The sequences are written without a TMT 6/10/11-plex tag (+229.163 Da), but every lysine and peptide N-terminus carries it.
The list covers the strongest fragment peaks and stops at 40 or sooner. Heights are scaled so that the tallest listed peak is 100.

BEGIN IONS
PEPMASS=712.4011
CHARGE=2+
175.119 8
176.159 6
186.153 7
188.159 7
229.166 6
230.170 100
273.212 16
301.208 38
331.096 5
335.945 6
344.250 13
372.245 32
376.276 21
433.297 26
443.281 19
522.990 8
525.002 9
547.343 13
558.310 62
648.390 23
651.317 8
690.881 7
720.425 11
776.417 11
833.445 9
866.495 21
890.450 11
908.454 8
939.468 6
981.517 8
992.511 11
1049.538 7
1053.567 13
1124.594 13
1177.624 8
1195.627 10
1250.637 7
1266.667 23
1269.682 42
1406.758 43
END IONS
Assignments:
- intact tag, 230.17
- a1, 273.21
- b1, 301.21
- a2, 344.25
- b2, 372.25
- y1, 376.28
- y2, 433.30
- b3, 443.28
- y3, 547.34
- b4, 558.31
- y4, 648.39
- b6, 776.42
- y6, 866.50
- y7, 981.52
Call: AAADFATNGK
Certainty: 99%
Calculated monoisotopic mass: 1422.7873 Da
Neutral mass: 1422.788 Da

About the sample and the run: Sample source (organism): Canis lupus familiaris. Experimental condition: strain: MDCK-II. Digestion was done with trypsin. These spectra were measured on Orbitrap Fusion Lumos.